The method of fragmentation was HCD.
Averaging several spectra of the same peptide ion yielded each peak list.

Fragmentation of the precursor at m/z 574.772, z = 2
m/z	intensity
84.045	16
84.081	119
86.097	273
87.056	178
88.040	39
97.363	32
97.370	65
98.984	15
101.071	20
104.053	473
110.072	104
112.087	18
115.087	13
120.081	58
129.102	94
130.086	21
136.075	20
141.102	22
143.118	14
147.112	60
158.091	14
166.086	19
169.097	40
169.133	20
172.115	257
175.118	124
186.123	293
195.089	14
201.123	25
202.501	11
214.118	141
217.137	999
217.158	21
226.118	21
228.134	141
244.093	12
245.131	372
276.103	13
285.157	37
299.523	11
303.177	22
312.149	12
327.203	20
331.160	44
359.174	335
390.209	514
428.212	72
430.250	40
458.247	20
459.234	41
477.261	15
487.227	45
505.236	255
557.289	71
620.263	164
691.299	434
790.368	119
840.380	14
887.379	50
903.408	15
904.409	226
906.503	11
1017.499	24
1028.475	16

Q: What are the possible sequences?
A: MLNVADN(+0.98)SGAR
Confidence: 99%
Next best: none found

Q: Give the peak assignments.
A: y1 175.118, y3 303.177, y4 390.209, y5 505.236, y6 620.263, y7 691.299, y8 790.368, y9 904.409, y10 1017.499, b2 245.131, b3 359.174, b4 458.247, y1-17 158.091, y5-18 487.227, y9-17 887.379, a2 217.137, a4 430.250, internal NV-28 186.123, internal NV 214.118, internal LN 228.134, internal NVA 285.157, internal LNV 327.203, L/I immonium 86.097, N immonium 87.056, D immonium 88.040, M immonium 104.053, R-17 immonium 112.087

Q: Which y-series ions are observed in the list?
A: y1, y3, y4, y5, y6, y7, y8, y9 and y10.